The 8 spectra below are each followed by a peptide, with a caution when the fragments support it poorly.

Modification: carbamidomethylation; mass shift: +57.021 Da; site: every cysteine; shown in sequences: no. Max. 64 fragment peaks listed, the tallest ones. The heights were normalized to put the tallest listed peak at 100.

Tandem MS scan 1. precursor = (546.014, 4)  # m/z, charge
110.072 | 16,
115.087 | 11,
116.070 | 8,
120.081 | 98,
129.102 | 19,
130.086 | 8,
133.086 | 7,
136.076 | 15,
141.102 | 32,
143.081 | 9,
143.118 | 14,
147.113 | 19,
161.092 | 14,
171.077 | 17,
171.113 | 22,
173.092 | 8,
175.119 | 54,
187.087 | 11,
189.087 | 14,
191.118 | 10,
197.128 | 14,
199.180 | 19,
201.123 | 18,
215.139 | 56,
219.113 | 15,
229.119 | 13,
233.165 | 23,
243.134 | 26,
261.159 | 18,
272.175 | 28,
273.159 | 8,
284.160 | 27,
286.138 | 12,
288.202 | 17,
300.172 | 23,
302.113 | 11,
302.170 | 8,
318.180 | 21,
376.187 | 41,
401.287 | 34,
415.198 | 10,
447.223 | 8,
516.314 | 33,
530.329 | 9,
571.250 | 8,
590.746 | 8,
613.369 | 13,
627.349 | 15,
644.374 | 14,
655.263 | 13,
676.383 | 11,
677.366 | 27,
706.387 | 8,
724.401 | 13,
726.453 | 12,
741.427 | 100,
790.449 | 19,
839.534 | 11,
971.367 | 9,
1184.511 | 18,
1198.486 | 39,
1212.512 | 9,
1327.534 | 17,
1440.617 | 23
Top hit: LEASSQSTEIGAIDPQDLIR + a calcium ion in place of two protons (+37.947 Da) (site open), 40%
Marked peaks: 741.427 is y6, 215.139 is a2, 175.119 is y1, 401.287 is y3, 516.314 is y4, 243.134 is b2, 1440.617 is b14, 1184.511 is a12, 288.202 is y2, 627.349 is y5-NH3, 644.374 is y5, 724.401 is y6-NH3, 1212.512 is b12, 971.367 is b9

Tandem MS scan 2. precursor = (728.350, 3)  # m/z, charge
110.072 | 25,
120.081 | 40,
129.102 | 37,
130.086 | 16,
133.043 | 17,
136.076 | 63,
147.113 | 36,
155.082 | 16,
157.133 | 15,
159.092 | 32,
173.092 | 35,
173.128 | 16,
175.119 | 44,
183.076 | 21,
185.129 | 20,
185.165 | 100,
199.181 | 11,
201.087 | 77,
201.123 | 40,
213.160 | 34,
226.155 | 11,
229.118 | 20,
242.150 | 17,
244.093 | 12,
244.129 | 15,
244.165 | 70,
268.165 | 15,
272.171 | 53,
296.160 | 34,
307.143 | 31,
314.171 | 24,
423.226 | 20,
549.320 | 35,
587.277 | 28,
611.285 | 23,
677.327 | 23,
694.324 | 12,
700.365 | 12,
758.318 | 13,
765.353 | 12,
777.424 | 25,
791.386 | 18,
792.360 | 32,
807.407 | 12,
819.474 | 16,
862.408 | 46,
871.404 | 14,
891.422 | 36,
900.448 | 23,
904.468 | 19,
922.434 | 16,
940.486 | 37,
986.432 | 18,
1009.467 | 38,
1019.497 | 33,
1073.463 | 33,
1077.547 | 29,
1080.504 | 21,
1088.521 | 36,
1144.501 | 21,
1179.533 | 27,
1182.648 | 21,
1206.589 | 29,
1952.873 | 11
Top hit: IVEGSYNDVEHYLDVQFR, 90%
Modified residues: none
Chemical formula: C98H143N25O32
Bonds covered: 7 of 17
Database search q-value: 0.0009
Marked peaks: 185.165 is a2, 136.076 is imm. Y, 175.119 is y1, 120.081 is imm. F, 940.486 is y7, 549.320 is y4, 213.160 is b2, 1206.589 is y9, 1077.547 is y8, 110.072 is imm. H, 777.424 is y6, 922.434 is b16-H2O++, 1952.873 is y16-H2O

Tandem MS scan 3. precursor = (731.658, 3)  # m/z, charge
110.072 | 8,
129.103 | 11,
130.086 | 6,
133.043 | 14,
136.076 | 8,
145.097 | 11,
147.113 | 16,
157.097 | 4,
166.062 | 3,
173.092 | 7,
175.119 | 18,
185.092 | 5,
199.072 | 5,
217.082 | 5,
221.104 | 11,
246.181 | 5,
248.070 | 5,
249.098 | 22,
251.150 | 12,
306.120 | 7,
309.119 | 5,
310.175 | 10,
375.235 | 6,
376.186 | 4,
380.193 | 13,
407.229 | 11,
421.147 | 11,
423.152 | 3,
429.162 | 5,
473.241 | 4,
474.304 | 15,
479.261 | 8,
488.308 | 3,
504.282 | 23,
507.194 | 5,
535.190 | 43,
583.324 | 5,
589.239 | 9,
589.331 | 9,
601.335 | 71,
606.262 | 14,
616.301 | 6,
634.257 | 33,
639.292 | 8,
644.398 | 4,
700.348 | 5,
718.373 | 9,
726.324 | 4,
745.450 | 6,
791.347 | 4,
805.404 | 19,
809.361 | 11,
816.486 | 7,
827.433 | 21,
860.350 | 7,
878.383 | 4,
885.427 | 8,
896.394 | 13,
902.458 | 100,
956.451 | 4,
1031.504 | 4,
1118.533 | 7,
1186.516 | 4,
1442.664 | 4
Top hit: IHEVCSTSCSEPSEDVSLR at M+1, 99%
Modified residues: only the fixed ones
Chemical formula: C87H142N26O36S2
Bonds covered: 14 of 18
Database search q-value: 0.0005
Marked peaks: 902.458 is y8, 805.404 is y7, 175.119 is y1, 474.304 is y4, 133.043 is imm. C(cam), 896.394 is b8-H2O, 380.193 is b3, 251.150 is b2, 809.361 is b7-H2O, 589.331 is y5, 718.373 is y6, 639.292 is b5, 110.072 is imm. H, 885.427 is y8-NH3, 479.261 is b4, 1118.533 is y10, 375.235 is y3, 429.162 is int. PSED, 1031.504 is y9, 726.324 is b6

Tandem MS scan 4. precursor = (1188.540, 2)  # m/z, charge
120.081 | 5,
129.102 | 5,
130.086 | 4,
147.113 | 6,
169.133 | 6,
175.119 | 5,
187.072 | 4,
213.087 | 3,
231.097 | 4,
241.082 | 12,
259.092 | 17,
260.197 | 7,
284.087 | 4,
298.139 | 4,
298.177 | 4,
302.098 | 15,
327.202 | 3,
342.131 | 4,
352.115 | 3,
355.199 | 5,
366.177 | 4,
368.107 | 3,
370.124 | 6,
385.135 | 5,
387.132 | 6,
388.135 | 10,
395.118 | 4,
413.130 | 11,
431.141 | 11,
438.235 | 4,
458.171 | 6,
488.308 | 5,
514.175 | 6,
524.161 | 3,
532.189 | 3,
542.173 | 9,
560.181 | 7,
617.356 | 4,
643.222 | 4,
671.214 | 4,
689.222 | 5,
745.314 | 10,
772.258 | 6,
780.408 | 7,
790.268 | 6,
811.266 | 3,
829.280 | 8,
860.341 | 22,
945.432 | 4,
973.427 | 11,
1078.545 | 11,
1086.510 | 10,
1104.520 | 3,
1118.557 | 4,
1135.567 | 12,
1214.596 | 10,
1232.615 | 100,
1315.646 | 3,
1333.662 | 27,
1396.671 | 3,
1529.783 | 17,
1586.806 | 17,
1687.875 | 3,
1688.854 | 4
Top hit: N[+0.9840]GEEEETGPVTPGPNSYEDILK, 98%
Modified residues: deamidation on N1
Chemical formula: C101H154N24O42
Bonds covered: 15 of 21
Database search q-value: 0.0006
Marked peaks: 1232.615 is y11, 1333.662 is y12, 259.092 is int. EE, 1586.806 is y15, 1529.783 is y14, 302.098 is b3, 1135.567 is y10, 241.082 is int. EE-H2O, 431.141 is b4, 1078.545 is y9, 413.130 is b4-H2O, 1214.596 is y11-H2O, 388.135 is int. EEE, 542.173 is b5-H2O, 829.280 is b8-H2O, 560.181 is b5, 260.197 is y2, 780.408 is y6, 772.258 is b7-H2O, 790.268 is b7, 370.124 is int. EEE-H2O, 147.113 is y1, 689.222 is b6, 355.199 is int. TGPV, 488.308 is y4, 129.102 is y1-H2O, 187.072 is int. GE, 284.087 is b3-H2O, 298.177 is int. PVT, 617.356 is y5, 366.177 is int. PGPN, 231.097 is int. ET, 671.214 is b6-H2O, 130.086 is y1-NH3, 213.087 is int. ET-H2O, 532.189 is a5, 1315.646 is y12-H2O

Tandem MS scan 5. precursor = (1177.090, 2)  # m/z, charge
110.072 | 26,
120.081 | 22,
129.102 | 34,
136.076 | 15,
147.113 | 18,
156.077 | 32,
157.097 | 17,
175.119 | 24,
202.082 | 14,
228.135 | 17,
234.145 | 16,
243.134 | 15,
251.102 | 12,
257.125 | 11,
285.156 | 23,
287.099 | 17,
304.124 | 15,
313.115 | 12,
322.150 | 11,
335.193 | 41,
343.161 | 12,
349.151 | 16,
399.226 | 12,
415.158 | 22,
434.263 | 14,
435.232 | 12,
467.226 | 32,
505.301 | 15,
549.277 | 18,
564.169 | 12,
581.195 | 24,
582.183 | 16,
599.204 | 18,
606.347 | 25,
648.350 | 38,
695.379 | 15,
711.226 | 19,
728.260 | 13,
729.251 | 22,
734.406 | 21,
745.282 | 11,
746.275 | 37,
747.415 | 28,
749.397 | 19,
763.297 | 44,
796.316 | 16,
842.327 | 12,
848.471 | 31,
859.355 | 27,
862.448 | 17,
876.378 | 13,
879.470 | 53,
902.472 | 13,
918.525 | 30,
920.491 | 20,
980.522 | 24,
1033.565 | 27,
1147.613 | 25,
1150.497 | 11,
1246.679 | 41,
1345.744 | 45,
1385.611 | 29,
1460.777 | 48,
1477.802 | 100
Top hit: DGNQSNFIPTTVVTPSHINVVN, 90%
Modified residues: none
Chemical formula: C102H161N29O35
Bonds covered: 7 of 21
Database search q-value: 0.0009
Protein match: CCR4-NOT transcription complex subunit 4 (LOC118280612, A0A9R0ERX3)
Protein's organism: Spodoptera frugiperda
Marked peaks: 1477.802 is y14, 879.470 is y8, 1460.777 is y14-NH3, 763.297 is b7, 648.350 is int. PSHINV, 746.275 is b7-NH3, 859.355 is b8-NH3, 110.072 is imm. H, 980.522 is y9, 415.158 is b4, 120.081 is imm. F, 549.277 is int. PSHIN, 599.204 is b6-NH3, 287.099 is b3, 862.448 is y8-NH3, 349.151 is int. SNF, 695.379 is y6, 876.378 is b8, 435.232 is int. PSHI, 399.226 is int. PTTV, 322.150 is int. PSH, 745.282 is b7-H2O

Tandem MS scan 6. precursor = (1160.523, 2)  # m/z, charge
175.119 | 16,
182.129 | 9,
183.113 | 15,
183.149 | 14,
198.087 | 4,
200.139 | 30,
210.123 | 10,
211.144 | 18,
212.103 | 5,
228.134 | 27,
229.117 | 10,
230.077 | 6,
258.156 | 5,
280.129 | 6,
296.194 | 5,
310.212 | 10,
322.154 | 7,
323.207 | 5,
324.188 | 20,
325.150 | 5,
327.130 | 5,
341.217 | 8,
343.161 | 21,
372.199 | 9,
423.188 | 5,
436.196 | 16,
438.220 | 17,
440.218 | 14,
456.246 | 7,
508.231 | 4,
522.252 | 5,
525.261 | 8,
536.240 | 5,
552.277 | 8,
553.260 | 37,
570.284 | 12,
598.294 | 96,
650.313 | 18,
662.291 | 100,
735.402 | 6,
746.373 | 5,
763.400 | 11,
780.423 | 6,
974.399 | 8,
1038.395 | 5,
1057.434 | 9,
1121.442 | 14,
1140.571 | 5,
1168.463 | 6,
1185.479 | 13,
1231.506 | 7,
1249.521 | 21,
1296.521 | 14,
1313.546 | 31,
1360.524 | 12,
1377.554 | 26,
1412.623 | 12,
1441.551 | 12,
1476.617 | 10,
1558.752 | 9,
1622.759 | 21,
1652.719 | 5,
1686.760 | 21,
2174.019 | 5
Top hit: QVLDNPLVQQM[+31.9898]MNDPENM[+15.9949]R, 55%; QVLDNPLVQQMM[+31.9898]NDPENM[+15.9949]R, 30%
The fragments leave the site open.
Marked peaks under the best match: 662.291 is y5, 598.294 is y5-CH4SO, 553.260 is b5-NH3, 200.139 is a2, 228.134 is b2, 1377.554 is y11-CH4SO, 343.161 is int. LDN, 1686.760 is y14-CH4SO, 324.188 is b3-NH3, 650.313 is b6-NH3, 175.119 is y1, 436.196 is y3, 1441.551 is y11, 570.284 is b5, 763.400 is b7-NH3, 1476.617 is y12-CH4SO, 210.123 is b2-H2O, 310.212 is int. PLV, 372.199 is y3-CH4SO, 341.217 is b3, 552.277 is b5-H2O, 456.246 is b4, 322.154 is y2, 780.423 is b7, 323.207 is b3-H2O, 327.130 is int. DNP, 258.156 is y2-CH4SO

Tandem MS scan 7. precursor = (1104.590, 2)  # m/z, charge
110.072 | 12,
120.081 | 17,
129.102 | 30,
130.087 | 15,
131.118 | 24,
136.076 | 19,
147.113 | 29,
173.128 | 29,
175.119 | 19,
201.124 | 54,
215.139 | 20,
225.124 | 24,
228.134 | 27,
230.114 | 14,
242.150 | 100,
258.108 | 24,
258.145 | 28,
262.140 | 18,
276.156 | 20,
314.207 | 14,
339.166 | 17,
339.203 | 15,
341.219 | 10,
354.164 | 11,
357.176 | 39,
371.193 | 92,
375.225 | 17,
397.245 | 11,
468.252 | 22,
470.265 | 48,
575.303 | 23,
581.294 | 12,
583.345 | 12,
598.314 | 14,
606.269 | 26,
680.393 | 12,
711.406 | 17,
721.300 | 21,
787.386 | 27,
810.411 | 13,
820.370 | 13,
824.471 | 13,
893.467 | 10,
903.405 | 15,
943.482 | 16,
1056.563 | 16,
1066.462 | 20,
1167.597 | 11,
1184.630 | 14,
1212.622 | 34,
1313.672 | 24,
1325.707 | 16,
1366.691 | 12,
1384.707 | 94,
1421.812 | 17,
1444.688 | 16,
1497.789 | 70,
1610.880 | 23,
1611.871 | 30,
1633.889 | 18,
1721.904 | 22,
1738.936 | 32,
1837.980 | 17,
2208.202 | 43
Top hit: LQEVQLLAEQLRPDAEVEK, 90%
Modified residues: none
Chemical formula: C96H162N26O33
Bonds covered: 15 of 18
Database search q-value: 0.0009
Marked peaks: 242.150 is b2, 1384.707 is y12, 371.193 is b3, 1497.789 is y13, 470.265 is b4, 2208.202 is precursor, 357.176 is int. QEV, 1738.936 is y15, 1611.871 is y14 iso1, 129.102 is y1-H2O, 147.113 is y1, 258.145 is y2-H2O, 787.386 is y7, 228.134 is int. VQ, 225.124 is b2-NH3, 258.108 is int. QE, 1313.672 is y11, 1610.880 is y14, 575.303 is y5, 1721.904 is y15-NH3, 276.156 is y2, 1633.889 is b14, 711.406 is b6, 339.166 is int. QEV-H2O, 375.225 is y3, 1421.812 is b12, 943.482 is y8, 1056.563 is y9, 130.087 is y1-NH3, 230.114 is int. QE-CO, 1184.630 is y10, 598.314 is b5, 581.294 is b5-NH3, 1366.691 is y12-H2O, 1167.597 is y10-NH3, 354.164 is b3-NH3, 341.219 is int. VQL

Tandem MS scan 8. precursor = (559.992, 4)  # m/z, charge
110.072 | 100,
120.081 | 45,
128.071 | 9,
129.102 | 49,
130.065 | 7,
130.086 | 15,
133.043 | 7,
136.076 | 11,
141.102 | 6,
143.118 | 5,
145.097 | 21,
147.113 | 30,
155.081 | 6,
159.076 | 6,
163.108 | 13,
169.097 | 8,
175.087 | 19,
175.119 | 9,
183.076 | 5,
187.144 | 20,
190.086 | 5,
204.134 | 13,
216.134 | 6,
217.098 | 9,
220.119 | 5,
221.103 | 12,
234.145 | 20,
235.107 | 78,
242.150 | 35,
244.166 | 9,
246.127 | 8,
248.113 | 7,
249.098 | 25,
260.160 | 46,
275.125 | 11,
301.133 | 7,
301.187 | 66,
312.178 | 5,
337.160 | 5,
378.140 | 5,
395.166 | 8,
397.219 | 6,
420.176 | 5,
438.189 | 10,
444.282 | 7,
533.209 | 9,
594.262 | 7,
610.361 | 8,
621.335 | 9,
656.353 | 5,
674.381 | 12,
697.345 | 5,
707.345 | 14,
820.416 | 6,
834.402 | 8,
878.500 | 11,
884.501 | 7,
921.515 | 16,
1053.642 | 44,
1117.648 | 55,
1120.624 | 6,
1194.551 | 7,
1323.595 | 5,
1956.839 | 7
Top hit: DFQHEQEESCLHYHHP[+15.9949]K, 25%; DFQHEQEESCLHYHH[+15.9949]PK, 10%
The fragments leave the site open.
Marked peaks under the best match: 110.072 is imm. H, 235.107 is a2, 129.102 is y1-H2O, 260.160 is y2, 120.081 is imm. F, 242.150 is y2-H2O, 147.113 is y1, 130.086 is y1-NH3, 136.076 is imm. Y, 438.189 is int. HYH, 395.166 is int. QHE, 834.402 is y6, 133.043 is imm. C(cam), 1194.551 is y9, 1956.839 is y15-H2O, 397.219 is y3, 697.345 is y5, 1323.595 is y10

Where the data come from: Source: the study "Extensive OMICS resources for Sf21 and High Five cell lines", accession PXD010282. Species listed for the study: Spodoptera frugiperda and Trichoplusia ni. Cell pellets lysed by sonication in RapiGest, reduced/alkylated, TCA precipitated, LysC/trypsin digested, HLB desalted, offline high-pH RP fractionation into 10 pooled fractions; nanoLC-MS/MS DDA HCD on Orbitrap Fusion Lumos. Enzyme used for proteolysis: trypsin. The peak lists were processed by MaxQuant, which moves fragments of known charge to their 1+ m/z.